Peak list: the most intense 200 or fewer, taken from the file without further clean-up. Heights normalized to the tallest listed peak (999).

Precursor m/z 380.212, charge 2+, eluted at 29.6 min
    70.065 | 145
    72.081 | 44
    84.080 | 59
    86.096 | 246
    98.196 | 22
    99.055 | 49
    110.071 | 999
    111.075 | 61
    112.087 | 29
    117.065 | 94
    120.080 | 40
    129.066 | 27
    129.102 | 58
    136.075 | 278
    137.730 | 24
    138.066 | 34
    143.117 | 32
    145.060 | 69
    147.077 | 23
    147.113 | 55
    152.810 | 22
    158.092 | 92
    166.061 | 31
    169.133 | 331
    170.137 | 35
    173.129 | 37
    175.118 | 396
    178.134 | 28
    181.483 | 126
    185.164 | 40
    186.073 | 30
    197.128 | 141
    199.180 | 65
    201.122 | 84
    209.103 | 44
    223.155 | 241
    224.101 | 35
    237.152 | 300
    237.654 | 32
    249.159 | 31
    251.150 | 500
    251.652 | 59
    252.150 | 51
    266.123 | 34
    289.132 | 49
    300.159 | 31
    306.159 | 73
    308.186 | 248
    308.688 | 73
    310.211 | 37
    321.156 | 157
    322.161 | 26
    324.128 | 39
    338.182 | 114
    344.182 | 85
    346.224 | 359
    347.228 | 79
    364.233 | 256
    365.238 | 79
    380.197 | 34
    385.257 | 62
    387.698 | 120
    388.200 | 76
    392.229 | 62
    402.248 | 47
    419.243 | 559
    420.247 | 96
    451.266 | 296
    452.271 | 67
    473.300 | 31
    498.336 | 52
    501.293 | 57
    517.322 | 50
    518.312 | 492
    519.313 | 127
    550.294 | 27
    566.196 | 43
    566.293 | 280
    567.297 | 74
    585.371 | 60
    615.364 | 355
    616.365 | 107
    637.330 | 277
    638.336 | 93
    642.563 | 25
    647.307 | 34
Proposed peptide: GSPVLMR (prob. 0.99)
Mods: none
Molecular formula: C32H58N10O9S
Calculated monoisotopic mass: 758.4109 Da
Measured neutral mass: 758.409 Da
Ions assigned: 70.065: imm. P | 72.081: imm. V | 86.096: imm. L/I | 112.087: imm. R-NH3 | 117.065: a2+ | 145.060: b2+ | 158.092: y1-NH3+ | 175.118: y1+ | 224.101: b3-H2O+ | 251.150: y4-NH3++ | 251.652: y4-NH3++ isotope | 289.132: y2-NH3+ | 306.159: y2+ | 308.186: y5++ | 308.688: y5++ isotope | 310.211: PVL internal | 419.243: y3+ | 420.247: y3+ isotope | 518.312: y4+ | 519.313: y4+ isotope | 615.364: y5+ | 616.365: y5+ isotope

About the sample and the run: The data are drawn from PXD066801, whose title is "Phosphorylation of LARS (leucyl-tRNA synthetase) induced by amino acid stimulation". The sample was obtained from Homo sapiens. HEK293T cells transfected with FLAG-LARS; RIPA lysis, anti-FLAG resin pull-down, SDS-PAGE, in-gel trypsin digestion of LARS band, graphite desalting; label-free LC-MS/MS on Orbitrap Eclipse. Sample details: strain: HEK293T; material: cells; genotype: overexpression of FLAG-tagged LARS; extract: anti-FLAG affinity purification, in-gel digest of LARS band. Proteins were proteolysed with trypsin. Recorded on Orbitrap Eclipse.